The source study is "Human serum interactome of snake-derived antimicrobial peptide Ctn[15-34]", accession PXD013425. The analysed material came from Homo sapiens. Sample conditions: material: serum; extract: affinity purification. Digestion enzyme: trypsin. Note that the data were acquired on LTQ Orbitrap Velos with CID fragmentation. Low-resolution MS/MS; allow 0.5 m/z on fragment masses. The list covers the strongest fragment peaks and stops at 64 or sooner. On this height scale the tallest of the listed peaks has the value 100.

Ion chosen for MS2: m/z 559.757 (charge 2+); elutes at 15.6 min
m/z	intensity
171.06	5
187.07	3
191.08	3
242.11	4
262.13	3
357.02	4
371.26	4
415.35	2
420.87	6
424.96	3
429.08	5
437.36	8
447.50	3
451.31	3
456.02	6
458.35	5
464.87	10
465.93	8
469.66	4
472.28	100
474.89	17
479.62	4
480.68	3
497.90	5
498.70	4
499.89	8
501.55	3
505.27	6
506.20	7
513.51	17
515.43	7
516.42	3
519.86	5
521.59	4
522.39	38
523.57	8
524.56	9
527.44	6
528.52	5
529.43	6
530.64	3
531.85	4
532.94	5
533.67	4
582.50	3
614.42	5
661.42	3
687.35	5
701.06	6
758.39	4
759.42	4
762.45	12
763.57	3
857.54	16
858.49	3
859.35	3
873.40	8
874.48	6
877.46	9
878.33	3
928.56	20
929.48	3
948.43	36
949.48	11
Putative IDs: {"AVADTRDQADG": "99%"}
Modifications: none; Formula: C43H71N15O20; Explained intensity: 44%; Backbone bonds with an ion: 9 of 10; Observed mass: 1117.499 Da; Peptide ends: one end was not made by the enzyme; Order not shown by the fragments: D7-Q8
Annotation:
191.08 → y2
262.13 → y3
458.35 → b5
464.87 → b9 2+
474.89 → y9 2+
505.27 → y5
513.51 → b10-H2O 2+
522.39 → b10 2+
524.56 → y10 2+
614.42 → b6
661.42 → y6
762.45 → y7
763.57 → y7 isotope
857.54 → b8
858.49 → b8 isotope
877.46 → y8
878.33 → y8 isotope
928.56 → b9
929.48 → b9 isotope
948.43 → y9
949.48 → y9 isotope